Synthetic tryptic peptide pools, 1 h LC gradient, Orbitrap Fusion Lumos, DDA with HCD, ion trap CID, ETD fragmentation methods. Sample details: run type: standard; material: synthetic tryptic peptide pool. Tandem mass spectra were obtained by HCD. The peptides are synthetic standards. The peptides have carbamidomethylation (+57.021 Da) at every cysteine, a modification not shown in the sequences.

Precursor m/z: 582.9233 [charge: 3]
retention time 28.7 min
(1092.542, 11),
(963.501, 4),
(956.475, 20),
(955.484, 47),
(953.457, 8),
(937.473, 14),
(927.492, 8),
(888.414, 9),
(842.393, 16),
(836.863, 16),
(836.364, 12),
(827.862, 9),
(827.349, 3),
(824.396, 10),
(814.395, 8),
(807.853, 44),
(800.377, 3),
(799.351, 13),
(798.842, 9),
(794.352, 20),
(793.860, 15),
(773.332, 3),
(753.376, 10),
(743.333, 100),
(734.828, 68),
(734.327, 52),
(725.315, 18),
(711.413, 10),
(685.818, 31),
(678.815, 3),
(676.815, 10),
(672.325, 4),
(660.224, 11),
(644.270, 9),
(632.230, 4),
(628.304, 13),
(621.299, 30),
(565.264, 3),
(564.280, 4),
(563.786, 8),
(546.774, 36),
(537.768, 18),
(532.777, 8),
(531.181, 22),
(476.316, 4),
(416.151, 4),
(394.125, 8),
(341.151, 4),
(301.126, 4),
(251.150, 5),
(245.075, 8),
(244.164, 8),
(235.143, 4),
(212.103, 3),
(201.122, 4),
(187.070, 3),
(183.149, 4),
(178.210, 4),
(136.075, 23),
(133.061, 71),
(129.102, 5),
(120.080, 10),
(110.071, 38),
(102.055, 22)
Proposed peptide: EDIRDNVIHYDDEGG
ID confidence: very strong
Mods: none | Elemental formula: C72H107N21O30 | Explained intensity: 76% | Cleavages seen: 9 of 14 | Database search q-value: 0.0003 | Residues whose order the peaks leave open: E1-D2, I3-N6, D12-E13
Peaks accounted for: 743.333 [b6], 133.061 [y2], 734.828 [b12-H2O 2+ iso1], 734.327 [b12-H2O 2+], 955.484 [b8], 807.853 [b13 2+], 110.071 [H immonium], 546.774 [b9 2+], 685.818 [b11 2+], 136.075 [Y immonium], 531.181 [internal HYDD], 102.055 [a1], 956.475 [b8 iso1], 537.768 [b9-H2O 2+], 725.315 [b6-H2O], 842.393 [b7], 836.863 [b14 2+ iso1], 937.473 [b8-H2O], 799.351 [b13-H2O 2+ iso1], 628.304 [b10 2+], 836.364 [b14 2+], 1092.542 [b9], 676.815 [b11-H2O 2+], 798.842 [b13-H2O 2+], 814.395 [a7], 394.125 [internal YDD], 245.075 [b2], 927.492 [a8], 251.150 [internal IH], 416.151 [internal HYD], 301.126 [internal HY], 187.070 [internal EG]